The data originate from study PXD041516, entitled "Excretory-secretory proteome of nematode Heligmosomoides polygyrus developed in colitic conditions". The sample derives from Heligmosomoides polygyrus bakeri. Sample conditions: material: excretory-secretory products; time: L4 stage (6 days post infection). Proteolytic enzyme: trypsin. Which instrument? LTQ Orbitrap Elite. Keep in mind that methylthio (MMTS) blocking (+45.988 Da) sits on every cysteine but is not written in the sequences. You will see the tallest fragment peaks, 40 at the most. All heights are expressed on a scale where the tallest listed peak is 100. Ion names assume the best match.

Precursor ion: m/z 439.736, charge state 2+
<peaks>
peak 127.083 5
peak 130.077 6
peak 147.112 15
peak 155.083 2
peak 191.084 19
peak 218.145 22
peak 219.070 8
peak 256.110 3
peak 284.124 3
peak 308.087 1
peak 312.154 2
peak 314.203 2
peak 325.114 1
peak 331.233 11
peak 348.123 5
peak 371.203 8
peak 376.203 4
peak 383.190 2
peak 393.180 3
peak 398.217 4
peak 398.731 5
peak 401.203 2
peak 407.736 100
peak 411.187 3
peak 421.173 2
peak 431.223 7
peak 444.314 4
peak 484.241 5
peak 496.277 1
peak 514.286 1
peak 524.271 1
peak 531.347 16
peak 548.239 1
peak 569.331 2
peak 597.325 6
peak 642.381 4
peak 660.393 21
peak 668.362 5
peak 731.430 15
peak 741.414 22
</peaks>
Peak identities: 147.11 [y1] | 331.23 [y3] | 444.31 [y4] | 531.35 [y5] | 660.39 [y6] | 731.43 [y7] | 348.12 [b3] | 548.24 [b5] | 314.20 [y3-NH3] | 642.38 [y6-H2O] | 155.08 [b2-CH4SO] | 284.12 [b3-CH4SO] | 484.24 [b5-CH4SO] | 597.33 [b6-CH4SO] | 668.36 [b7-CH4SO] | 191.08 [a2] | 407.74 [precursor-CH4SO^2] | 431.22 [precursor-NH3^2] | 401.20 [internal AESL]
Candidate: M(ox)AESLLAK (99%)
Molecular formula: C37H67N9O13S
Calculated monoisotopic mass: 877.4579 Da
Intensity explained: 70%
Cleavages seen: 6 of 7
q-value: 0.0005
From protein: Fatty-acid and retinol-binding protein 1 (HPBE_LOCUS23575, A0A183GLK6)
Protein positions: 172-179